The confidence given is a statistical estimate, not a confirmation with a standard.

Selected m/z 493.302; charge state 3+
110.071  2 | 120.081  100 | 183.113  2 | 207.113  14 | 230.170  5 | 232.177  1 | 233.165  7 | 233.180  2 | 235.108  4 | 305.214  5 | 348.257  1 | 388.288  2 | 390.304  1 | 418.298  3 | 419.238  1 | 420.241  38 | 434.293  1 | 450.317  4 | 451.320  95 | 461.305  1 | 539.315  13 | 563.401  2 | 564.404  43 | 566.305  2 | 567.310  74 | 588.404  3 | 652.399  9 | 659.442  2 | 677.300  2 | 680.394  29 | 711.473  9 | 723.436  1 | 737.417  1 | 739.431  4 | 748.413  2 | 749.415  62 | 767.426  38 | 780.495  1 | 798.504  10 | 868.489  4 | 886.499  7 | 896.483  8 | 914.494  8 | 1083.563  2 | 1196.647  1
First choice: (+304.21)-DFISFIK(+304.21)
Assignment confidence: very high, 99%
Mods: a TMTpro tag on the N-terminus and a TMTpro tag on K7
Formula: C59[13C]14H114N10[15N]4O17
Cleavages seen: 6 of 6
Protein match: Glutamate receptor ionotropic, NMDA 2A (Grin2a, Q00959)
Location: 182-188
Neutral mass: 1476.884 Da
Order not shown by the fragments: none
Fragment annotation: [(120.081, "immonium F"), (451.320, "y1"), (567.310, "b2"), (749.415, "b4-H2O"), (564.404, "y2"), (767.426, "b4"), (420.241, "b1"), (680.394, "b3"), (207.113, "int SF-CO"), (539.315, "a2"), (798.504, "y4"), (652.399, "a3"), (711.473, "y3"), (896.483, "b5-H2O"), (914.494, "b5"), (886.499, "a5"), (305.214, "whole tag"), (739.431, "a4"), (235.108, "int SF"), (780.495, "y4-H2O"), (434.293, "y1-NH3")]

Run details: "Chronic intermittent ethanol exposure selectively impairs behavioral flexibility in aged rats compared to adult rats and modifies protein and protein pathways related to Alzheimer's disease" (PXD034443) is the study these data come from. The specimen is from Rattus norvegicus. Sample conditions: material: hippocampus; time: young adult (8 weeks old at start); tmt mix: ethanol gavage and water gavage rats; fraction: 16. Enzymatic digestion was performed using trypsin. Measurements were performed with Q Exactive HF as the instrument.